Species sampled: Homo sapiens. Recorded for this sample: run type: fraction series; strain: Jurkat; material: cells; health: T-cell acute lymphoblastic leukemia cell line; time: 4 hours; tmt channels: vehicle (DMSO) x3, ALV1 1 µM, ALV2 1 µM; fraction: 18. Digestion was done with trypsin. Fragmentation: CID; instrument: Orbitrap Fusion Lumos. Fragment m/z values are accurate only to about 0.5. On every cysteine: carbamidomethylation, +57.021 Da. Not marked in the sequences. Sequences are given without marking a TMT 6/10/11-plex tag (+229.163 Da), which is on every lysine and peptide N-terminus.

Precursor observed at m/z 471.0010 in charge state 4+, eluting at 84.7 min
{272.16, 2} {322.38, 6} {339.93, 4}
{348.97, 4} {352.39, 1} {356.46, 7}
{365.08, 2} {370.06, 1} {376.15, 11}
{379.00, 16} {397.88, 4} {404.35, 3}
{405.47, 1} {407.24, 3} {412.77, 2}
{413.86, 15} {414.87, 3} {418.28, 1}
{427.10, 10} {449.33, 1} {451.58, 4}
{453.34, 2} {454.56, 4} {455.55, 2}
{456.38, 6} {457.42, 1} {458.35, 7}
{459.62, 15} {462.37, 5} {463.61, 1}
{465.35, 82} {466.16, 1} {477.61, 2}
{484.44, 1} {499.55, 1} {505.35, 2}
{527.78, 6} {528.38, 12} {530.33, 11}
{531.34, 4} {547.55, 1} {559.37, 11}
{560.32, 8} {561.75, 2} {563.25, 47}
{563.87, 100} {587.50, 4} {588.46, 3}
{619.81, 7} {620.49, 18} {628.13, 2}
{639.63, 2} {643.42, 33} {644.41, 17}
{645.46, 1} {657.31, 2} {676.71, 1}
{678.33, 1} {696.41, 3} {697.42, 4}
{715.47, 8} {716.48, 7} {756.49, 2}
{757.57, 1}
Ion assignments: [(563.25, "y9(2+)"), (643.42, "b4"), (644.41, "b4 isotope"), (379.00, "b5(2+)"), (413.86, "y10(3+)"), (528.38, "y4"), (530.33, "b3"), (376.15, "y9(3+)"), (619.81, "y10(2+)"), (527.78, "y8(2+)"), (531.34, "b3 isotope")]
First choice: EGNLIAIFHEEHSR
Estimated confidence: secure, 98%
Modified residues: only the fixed ones | Matched intensity: 32% | Bond coverage: 5 of 13 | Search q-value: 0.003 | Protein match: Dynamin-binding protein (DNMBP, Q6XZF7) | Neutral mass: 1879.975 Da | Order not fixed by the main ion series: E1-N3, I7-E10, E11-R14